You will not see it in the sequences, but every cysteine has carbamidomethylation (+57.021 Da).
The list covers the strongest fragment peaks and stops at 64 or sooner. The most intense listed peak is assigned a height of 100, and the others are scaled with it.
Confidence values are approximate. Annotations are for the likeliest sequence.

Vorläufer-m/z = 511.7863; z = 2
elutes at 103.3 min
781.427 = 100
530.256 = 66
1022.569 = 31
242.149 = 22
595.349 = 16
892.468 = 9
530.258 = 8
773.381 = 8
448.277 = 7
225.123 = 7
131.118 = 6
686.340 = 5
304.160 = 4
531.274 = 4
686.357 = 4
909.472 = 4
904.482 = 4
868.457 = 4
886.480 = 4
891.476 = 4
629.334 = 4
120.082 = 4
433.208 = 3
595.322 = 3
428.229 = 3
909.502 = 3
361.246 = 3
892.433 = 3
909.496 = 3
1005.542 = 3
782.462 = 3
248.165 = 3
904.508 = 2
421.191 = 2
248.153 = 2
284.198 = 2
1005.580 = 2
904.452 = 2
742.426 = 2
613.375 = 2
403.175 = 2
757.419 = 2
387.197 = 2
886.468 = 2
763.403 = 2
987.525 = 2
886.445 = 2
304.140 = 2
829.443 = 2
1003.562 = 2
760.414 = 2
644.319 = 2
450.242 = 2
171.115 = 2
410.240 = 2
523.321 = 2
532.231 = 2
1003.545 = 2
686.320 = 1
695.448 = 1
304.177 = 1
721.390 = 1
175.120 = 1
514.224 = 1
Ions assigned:
* 248.17 = y2
* 361.25 = y3
* 448.28 = y4
* 595.35 = y5
* 781.43 = y6
* 909.47 = y7
* 242.15 = b2
* 428.23 = b3
* 763.40 = y6-H2O
* 891.48 = y7-H2O
* 892.47 = y7-NH3
* 225.12 = b2-NH3
* 644.32 = b5-H2O
* 1022.57 = parent
* 403.18 = internal WFS-H2O
* 421.19 = internal WFS
* 120.08 = imm(F)
Best hit: LQWFSITK 99%
Formula: C50H75N11O12; Mass error: -1.6 ppm; Bonds covered: 6 of 7; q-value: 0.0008; Order not shown by the fragments: T7-K8

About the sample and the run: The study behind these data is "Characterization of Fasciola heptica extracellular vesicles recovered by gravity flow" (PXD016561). Source organism: Fasciola hepatica. Conditions of this sample: material: extracellular vesicles from excretory-secretory products; time: adult stage, 5 h culture; extract: gravity flow dialysis isolation. Digestion was done with trypsin.